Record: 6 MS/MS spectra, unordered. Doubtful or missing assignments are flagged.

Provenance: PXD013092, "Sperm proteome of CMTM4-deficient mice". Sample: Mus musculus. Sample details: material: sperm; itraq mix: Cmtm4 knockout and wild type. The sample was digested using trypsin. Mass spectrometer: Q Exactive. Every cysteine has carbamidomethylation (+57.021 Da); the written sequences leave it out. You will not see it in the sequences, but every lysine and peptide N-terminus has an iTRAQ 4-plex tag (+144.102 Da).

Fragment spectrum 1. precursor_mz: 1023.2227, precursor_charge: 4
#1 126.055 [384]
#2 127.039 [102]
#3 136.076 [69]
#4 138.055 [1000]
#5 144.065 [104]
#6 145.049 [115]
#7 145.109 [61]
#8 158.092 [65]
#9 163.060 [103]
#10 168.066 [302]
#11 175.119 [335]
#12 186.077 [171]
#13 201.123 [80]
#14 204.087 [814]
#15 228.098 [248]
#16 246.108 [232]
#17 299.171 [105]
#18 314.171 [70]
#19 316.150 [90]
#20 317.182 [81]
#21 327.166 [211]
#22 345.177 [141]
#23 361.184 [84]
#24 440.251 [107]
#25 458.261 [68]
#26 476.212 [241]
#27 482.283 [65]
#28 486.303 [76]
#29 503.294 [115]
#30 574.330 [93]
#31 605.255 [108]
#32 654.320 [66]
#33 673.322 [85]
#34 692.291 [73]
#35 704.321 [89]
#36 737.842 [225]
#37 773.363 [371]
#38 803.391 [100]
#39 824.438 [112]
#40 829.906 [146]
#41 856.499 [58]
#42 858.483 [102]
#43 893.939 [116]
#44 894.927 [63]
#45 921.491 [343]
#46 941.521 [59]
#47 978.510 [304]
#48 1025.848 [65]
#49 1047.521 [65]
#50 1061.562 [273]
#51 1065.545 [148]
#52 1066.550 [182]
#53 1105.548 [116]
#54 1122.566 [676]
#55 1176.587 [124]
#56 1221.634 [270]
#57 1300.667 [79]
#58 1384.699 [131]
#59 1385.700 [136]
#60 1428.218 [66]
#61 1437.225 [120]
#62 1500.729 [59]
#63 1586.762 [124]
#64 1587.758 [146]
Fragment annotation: none made
Best hit: unidentified

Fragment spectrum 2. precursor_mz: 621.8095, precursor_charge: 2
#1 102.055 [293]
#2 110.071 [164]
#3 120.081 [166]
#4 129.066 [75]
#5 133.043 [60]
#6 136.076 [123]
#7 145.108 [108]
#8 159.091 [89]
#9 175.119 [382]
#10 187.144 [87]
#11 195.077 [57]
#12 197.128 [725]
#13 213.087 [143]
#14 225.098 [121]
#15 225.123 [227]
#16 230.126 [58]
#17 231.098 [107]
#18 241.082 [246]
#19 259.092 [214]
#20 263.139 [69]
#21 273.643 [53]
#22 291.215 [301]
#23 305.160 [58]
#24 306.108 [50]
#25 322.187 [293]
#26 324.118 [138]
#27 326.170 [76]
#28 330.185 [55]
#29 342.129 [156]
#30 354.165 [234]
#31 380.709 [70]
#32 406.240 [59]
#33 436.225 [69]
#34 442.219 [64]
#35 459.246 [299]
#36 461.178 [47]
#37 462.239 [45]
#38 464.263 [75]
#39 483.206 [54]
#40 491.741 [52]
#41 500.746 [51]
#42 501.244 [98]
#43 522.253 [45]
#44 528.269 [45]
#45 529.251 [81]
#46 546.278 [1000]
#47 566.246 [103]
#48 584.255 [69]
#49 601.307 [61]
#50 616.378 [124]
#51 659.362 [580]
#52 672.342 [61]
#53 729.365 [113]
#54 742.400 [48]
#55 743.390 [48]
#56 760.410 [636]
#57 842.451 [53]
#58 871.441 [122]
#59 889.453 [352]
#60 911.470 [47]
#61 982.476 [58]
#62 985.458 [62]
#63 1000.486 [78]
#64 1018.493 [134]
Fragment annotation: none made
Best hit: unknown

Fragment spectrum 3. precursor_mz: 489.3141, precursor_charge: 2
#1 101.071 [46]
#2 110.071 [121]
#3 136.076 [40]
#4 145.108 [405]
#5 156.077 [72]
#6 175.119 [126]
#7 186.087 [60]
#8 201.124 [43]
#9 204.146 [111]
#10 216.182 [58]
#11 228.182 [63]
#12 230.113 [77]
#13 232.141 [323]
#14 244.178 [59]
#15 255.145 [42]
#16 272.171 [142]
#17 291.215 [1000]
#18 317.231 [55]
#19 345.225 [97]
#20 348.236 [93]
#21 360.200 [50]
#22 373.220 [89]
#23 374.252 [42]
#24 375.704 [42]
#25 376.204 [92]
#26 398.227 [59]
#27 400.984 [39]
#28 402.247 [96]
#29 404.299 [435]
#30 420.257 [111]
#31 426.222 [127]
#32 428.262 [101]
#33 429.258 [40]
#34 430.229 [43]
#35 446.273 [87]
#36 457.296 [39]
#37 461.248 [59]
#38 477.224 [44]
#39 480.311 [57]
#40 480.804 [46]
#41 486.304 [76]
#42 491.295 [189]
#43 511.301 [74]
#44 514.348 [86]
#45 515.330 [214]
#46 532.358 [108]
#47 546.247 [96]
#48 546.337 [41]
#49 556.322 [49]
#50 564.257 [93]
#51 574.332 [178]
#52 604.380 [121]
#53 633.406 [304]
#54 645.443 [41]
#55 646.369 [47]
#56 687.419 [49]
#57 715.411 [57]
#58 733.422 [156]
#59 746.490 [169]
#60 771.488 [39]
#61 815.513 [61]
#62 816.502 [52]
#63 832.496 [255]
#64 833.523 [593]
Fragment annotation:
145.108 cleaved tag
204.146 a1
230.113 internal-GAT
232.141 b1
291.215 y1
317.231 a2
345.225 b2
374.252 a3
402.247 b3
404.299 y2
480.311 precursor-H2O^2
480.804 precursor-NH3^2
546.337 a5
556.322 b5-H2O
574.332 b5
633.406 y5
687.419 b6
746.490 y6
Best hit: SLGATLK (20%); alternatively SLGATIK (20%)

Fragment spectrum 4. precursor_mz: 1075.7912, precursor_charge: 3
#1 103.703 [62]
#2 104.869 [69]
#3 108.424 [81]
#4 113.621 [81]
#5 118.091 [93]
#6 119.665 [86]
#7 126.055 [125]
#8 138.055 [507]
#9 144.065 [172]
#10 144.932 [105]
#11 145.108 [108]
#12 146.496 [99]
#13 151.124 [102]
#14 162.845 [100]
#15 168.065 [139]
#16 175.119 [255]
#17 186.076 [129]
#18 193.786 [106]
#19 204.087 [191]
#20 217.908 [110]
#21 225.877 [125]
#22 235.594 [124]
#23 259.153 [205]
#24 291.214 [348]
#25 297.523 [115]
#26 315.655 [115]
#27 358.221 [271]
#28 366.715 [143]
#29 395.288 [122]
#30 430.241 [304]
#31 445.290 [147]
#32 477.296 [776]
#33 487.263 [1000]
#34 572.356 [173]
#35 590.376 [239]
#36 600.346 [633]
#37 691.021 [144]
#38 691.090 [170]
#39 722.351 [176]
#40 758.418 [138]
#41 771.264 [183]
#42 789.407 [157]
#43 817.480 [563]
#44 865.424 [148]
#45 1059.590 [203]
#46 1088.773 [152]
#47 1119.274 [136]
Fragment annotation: none made
Best hit: none found

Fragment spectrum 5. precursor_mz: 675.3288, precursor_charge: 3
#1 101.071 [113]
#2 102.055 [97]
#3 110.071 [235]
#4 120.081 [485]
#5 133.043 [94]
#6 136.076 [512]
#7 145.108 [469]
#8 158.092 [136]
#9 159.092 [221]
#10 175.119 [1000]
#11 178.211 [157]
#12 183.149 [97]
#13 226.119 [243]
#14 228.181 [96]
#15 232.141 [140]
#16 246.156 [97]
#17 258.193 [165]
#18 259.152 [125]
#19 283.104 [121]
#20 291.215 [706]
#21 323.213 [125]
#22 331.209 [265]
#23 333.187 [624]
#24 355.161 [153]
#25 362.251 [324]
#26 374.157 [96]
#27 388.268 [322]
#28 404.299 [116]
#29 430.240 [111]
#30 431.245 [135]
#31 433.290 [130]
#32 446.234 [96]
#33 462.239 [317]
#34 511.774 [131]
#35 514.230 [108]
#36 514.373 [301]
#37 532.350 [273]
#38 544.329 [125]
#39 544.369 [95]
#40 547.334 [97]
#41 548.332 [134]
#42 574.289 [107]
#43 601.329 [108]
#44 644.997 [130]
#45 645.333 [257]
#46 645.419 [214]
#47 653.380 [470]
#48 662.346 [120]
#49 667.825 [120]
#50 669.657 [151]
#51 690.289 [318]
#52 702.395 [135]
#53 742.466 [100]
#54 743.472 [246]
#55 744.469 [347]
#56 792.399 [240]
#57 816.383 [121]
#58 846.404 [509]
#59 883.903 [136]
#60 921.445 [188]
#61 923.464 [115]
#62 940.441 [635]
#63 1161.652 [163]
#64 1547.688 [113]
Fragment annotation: none made
Best hit: not identified

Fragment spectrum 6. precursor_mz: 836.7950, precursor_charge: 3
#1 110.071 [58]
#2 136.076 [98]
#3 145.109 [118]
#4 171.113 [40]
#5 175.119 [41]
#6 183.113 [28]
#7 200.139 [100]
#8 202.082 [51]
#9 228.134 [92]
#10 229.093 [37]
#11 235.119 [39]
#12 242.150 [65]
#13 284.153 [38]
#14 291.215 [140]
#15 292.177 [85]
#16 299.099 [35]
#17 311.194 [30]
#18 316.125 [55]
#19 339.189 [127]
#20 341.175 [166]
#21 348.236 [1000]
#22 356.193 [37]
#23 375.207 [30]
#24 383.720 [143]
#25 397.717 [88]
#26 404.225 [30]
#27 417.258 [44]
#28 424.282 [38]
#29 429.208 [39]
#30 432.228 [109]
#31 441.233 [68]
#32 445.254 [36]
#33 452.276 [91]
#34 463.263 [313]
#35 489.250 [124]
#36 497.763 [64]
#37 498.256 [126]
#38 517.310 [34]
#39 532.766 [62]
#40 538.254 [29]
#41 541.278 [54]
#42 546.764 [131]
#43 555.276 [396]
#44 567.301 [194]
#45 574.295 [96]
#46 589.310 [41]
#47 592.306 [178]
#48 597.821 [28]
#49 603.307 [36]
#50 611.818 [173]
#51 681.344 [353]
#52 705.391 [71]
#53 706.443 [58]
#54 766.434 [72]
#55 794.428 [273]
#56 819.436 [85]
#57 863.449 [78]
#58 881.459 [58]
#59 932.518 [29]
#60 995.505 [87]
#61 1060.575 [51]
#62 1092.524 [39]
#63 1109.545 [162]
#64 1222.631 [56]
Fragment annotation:
110.071 immonium H
145.109 cleaved tag
171.113 internal-IG
200.139 internal-NI-CO
202.082 internal-SN
228.134 internal-NI
229.093 internal-NN
242.150 internal-IGA
284.153 b4^2
291.215 y1
311.194 a2
316.125 internal-SNN
339.189 b2
341.175 b5^2
348.236 y2
356.193 internal-GAIN
397.717 b6^2
424.282 a3
429.208 internal-NISN
432.228 b7-H2O^2
441.233 b7^2
445.254 y3-NH3
452.276 b3
489.250 b8-H2O^2
498.256 b8^2
546.764 b9-NH3^2
555.276 b9^2
567.301 b4
574.295 y4-NH3
603.307 b10-NH3^2
611.818 b10^2
681.344 b5
766.434 a6
794.428 b6
863.449 b7-H2O
881.459 b7
995.505 b8
1092.524 b9-NH3
1109.545 b9
1222.631 b10
Best hit: GHLDNISNNLLIGAINIENGK via the M+1 peak (90%)
Chemical formula: C103[13C]6H183N31[15N]2O34